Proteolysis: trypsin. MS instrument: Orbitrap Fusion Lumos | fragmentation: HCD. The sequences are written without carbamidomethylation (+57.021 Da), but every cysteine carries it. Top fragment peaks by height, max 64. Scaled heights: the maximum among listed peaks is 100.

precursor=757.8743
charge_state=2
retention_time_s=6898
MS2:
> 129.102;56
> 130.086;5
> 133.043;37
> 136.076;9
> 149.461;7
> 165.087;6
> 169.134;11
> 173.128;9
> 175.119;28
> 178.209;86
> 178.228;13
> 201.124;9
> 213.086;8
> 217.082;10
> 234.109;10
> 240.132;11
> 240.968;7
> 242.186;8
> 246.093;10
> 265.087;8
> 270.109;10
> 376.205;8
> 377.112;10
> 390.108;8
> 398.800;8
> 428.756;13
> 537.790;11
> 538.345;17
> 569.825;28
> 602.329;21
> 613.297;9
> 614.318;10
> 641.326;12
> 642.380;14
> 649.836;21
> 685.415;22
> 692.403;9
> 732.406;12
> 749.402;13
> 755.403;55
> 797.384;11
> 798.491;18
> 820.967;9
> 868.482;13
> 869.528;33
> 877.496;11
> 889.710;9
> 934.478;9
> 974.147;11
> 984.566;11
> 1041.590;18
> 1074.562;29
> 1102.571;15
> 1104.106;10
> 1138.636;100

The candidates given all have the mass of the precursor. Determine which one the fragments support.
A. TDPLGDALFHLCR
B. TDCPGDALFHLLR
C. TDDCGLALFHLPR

Answer: B

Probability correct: 0.99
Annotated peaks:
175.119 y1
538.345 y4
685.415 y5
798.491 y6
869.528 y7
984.566 y8
1041.590 y9
1138.636 y10
569.825 y10^2+
649.836 y11^2+
217.082 b2
377.112 b3
641.326 y11-NH3^2+
270.109 internal PGD
133.043 imm(C(cam))